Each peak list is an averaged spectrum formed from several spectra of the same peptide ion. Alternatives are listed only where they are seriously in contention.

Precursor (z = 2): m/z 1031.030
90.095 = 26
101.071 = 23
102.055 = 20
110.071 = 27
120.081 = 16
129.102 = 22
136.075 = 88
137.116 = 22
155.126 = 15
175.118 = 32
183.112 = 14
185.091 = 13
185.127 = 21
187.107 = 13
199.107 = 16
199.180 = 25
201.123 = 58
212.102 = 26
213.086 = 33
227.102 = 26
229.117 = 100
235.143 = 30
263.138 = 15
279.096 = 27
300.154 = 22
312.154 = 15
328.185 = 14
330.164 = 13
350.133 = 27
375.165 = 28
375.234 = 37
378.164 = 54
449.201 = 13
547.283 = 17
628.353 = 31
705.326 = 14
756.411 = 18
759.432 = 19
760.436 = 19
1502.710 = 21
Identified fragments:
y1 155.126
y5 628.353
y7 756.411
b2 263.138
b3 378.164
b4 449.201
y1-H2O 137.116
a2 235.143
internal-DAL 300.154
internal-YDA 350.133
internal-PNY 375.165
immonium Q 101.071
immonium H 110.071
immonium Y 136.075
Sequence: VYDALYQTITHGAPNYVK[Label:13C(6)15N(2)]
Confidence: 90%
Mods: a heavy SILAC label on K18; Calculated mass: 2060.0458 Da; Bond coverage: 6 of 17; Protein: Uncharacterized oxidoreductase YhhX (yhhX, P46853)

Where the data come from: The analysed material came from Escherichia coli. Fragmentation method: HCD.